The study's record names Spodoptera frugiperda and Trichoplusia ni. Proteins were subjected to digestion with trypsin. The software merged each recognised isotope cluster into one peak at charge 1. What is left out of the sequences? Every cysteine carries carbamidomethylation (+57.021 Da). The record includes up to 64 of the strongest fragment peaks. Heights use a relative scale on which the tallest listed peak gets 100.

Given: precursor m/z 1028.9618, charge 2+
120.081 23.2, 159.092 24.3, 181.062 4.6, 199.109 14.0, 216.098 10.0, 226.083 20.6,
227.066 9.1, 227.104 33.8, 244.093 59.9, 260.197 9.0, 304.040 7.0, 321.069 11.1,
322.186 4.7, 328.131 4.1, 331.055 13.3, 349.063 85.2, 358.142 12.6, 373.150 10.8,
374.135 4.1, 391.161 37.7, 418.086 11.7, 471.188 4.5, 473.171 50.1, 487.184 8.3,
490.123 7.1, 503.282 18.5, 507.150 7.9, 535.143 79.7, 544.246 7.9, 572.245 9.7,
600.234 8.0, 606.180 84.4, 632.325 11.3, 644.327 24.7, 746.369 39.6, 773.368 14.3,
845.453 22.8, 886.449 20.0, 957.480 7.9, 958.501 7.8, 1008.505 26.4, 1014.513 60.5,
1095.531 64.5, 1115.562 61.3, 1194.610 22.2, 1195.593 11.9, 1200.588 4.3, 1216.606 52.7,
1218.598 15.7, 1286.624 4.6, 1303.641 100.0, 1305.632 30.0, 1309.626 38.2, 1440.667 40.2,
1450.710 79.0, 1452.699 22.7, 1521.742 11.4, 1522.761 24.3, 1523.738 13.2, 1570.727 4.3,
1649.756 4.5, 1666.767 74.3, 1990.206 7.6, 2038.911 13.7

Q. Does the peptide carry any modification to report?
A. No.

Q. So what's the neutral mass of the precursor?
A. Subtract 1.00728 from the m/z and multiply the result by 2: 2055.909 Da.

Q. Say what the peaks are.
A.
| m/z | ion |
|---|---|
| 260.197 | y2 |
| 503.282 | y4 |
| 632.325 | y5 |
| 746.369 | y6 |
| 1008.505 | y8 |
| 1095.531 | y9 |
| 1194.610 | y10 |
| 1309.626 | y11 |
| 1440.667 | y12 |
| 1666.767 | y14 |
| 244.093 | b2 |
| 391.161 | b3 |
| 226.083 | b2-H2O |
| 227.066 | b2-NH3 |
| 373.150 | b3-H2O |
| 374.135 | b3-NH3 |
| 471.188 | b4-NH3 |
| 600.234 | b5-NH3 |
| 216.098 | a2 |
| 358.142 | int PEM |
| 473.171 | int PEMD |
| 120.081 | F immonium |

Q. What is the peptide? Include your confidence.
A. QDFPEMDVSYVNENEIK, probability 99%

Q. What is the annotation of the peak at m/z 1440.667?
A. Ion: y12. m/z: 1440.667. Corresponds to the last 12 residues (MDVSYVNENEIK), charge 1+.

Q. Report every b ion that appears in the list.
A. b2 and b3.

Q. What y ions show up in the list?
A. y2, y4, y5, y6, y8, y9, y10, y11, y12 and y14.